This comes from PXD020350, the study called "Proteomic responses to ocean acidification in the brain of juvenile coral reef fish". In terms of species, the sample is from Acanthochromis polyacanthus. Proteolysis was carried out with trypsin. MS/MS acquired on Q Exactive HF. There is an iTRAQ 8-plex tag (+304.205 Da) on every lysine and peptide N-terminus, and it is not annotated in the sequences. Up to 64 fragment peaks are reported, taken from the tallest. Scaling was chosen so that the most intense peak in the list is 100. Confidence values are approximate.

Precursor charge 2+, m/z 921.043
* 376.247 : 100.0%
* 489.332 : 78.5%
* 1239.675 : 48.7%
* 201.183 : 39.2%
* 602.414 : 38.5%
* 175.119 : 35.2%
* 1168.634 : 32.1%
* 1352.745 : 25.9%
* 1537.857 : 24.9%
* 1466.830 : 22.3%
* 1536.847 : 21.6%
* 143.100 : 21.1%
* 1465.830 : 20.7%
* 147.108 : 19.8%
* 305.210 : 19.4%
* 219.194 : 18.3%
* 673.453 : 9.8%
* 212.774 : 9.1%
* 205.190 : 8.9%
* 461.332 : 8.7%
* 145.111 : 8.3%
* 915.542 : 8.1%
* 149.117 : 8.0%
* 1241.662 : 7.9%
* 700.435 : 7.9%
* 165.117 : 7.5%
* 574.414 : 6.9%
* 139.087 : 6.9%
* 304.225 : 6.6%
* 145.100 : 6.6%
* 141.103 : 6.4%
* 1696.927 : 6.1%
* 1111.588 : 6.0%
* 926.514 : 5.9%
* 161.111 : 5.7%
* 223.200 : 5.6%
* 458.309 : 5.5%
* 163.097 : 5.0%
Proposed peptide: ALIAGGGAPEIELAVR (99%)
Modifications: only the fixed ones
Molecular formula: C75[13C]7H141N22[15N]O24
Explained intensity: 66%
Cleavages seen: 8 of 15
Measured neutral mass: 1840.071 Da
Order taken from the database: G5-A8, P9-E10, I11-E12, L13-V15
Matched peaks: 376.247 (b1); 489.332 (b2); 1239.675 (y13); 602.414 (b3); 175.119 (y1); 1168.634 (y12); 1352.745 (y14); 1466.830 (y15 13C); 1465.830 (y15); 305.210 (intact tag); 673.453 (b4); 461.332 (a2); 915.542 (b8); 700.435 (y6); 574.414 (a3); 926.514 (y8); 458.309 (y4)